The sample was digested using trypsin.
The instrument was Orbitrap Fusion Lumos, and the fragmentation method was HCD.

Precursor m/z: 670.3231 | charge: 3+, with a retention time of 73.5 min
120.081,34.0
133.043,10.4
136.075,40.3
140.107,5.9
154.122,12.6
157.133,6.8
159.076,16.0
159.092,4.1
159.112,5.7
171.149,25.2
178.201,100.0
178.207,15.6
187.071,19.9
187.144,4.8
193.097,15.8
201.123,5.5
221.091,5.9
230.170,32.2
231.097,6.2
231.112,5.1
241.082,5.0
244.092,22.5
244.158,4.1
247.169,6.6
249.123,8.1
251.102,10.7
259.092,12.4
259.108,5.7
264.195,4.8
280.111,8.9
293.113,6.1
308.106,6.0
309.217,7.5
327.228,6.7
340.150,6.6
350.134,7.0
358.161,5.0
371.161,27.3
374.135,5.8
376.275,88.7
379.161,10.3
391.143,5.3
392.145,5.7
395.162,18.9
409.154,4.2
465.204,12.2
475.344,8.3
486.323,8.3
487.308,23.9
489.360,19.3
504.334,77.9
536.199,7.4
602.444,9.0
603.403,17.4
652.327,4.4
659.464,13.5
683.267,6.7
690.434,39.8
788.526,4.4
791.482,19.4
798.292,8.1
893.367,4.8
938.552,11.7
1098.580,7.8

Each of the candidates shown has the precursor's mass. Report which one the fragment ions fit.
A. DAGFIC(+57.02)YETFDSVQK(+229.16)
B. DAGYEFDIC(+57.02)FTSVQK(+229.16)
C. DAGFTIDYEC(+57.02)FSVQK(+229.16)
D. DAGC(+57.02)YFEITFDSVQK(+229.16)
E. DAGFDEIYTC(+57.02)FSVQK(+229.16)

B
How many b and y ions match? 6 for A, 12 for B, 6 for C, 6 for D and 7 for E.

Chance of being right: 99%
Annotated peaks: 120.081 is imm(F); 133.043 is imm(C(cam)); 136.075 is imm(Y); 159.076 is a2; 187.071 is b2; 193.097 is int(GY-CO); 221.091 is int(GY); 230.170 is cleaved tag; 231.112 is int(FT-H2O); 244.092 is b3; 244.158 is y2-NH3²⁺; 249.123 is int(FT); 280.111 is int(C(+57.02)F-CO); 293.113 is int(YE); 308.106 is int(C(+57.02)F); 350.134 is int(GYE); 374.135 is int(EFD-H2O); 376.275 is y1; 391.143 is int(C(+57.02)FT-H2O); 392.145 is int(EFD); 409.154 is int(C(+57.02)FT); 486.323 is y2-H2O; 487.308 is y2-NH3; 504.334 is y2; 536.199 is b5; 603.403 is y3; 683.267 is b6; 690.434 is y4; 791.482 is y5; 798.292 is b7; 893.367 is b8-H2O; 938.552 is y6; 1098.580 is y7